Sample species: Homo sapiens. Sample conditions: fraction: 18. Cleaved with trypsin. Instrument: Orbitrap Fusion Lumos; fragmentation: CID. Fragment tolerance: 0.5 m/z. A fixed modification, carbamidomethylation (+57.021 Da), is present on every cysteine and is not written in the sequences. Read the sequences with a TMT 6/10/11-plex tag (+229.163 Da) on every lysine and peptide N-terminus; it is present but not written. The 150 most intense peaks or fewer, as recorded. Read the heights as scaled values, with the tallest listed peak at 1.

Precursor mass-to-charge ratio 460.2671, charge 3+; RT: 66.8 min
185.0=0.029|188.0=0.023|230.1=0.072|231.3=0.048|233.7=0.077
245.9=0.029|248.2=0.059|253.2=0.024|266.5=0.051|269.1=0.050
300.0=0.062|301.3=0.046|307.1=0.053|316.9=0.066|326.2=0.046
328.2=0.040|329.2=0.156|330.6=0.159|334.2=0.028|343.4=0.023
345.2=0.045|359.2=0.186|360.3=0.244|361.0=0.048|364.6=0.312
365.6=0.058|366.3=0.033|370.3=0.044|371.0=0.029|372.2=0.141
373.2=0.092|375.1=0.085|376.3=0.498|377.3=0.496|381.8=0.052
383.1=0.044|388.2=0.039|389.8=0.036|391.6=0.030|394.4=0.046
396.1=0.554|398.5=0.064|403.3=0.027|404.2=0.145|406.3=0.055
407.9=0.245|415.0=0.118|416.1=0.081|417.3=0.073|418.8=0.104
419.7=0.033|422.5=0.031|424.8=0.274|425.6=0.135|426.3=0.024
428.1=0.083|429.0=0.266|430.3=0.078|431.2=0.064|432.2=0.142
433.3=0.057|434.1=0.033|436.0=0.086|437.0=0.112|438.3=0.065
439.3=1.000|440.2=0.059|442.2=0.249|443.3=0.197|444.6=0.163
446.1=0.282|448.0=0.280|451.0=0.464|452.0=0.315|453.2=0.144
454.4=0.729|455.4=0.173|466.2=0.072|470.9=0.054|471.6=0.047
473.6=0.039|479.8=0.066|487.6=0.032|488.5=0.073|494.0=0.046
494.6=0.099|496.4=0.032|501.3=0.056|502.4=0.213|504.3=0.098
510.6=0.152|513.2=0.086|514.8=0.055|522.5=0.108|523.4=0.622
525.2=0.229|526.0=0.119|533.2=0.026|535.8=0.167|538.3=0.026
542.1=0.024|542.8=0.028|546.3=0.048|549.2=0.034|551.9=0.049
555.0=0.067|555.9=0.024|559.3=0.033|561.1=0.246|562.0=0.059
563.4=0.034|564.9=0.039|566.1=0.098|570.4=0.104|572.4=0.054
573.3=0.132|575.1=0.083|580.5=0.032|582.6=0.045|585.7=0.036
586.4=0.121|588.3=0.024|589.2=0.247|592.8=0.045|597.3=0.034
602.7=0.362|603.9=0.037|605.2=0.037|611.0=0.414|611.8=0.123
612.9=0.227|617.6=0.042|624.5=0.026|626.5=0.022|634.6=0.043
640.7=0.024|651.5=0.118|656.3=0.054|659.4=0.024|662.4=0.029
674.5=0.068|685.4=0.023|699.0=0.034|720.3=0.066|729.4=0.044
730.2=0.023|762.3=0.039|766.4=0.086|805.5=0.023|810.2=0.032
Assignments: 376.3 y1 +K, 523.4 y2 +F, 651.5 y3 +Q, 766.4 y4 +D, 329.2 b1 +V, 364.6 b4++ +HFD, 429.0 b5++ +Q, 502.4 b6++ +F, 454.4 precursor-H2O+++
ID: VHFDQFK (95%)
Chemical formula: C60[13C]8H101N13[15N]2O15
Share of listed intensity explained: 18%
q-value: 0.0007
Order taken from the database: H2-F3